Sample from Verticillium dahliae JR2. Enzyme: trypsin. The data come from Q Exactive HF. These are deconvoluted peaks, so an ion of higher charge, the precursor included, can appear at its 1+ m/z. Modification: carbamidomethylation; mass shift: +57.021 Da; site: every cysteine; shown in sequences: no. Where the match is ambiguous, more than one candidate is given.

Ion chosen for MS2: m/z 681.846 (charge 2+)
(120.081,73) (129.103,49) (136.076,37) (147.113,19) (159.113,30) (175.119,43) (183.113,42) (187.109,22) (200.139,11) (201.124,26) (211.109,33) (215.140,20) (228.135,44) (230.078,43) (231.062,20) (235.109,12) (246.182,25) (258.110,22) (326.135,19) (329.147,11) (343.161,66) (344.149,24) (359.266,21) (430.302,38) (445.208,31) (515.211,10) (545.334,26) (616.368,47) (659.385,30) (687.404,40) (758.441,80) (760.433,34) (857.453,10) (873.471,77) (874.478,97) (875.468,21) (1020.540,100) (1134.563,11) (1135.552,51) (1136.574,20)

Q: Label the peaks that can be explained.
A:
m/z 147.11: y1
m/z 246.18: y2
m/z 359.27: y3
m/z 430.30: y4
m/z 545.33: y5
m/z 616.37: y6
m/z 687.40: y7
m/z 758.44: y8
m/z 873.47: y9
m/z 1020.54: y10
m/z 1135.55: y11
m/z 228.14: b2
m/z 343.16: b3
m/z 129.10: y1-H2O
m/z 211.11: b2-NH3
m/z 326.14: b3-NH3
m/z 200.14: a2
m/z 230.08: ND internal
m/z 258.11: DAA internal
m/z 329.15: DAAA internal
m/z 120.08: immonium F

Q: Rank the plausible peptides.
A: INDFDAAADALVK (confidence 99%)

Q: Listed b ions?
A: b2 and b3.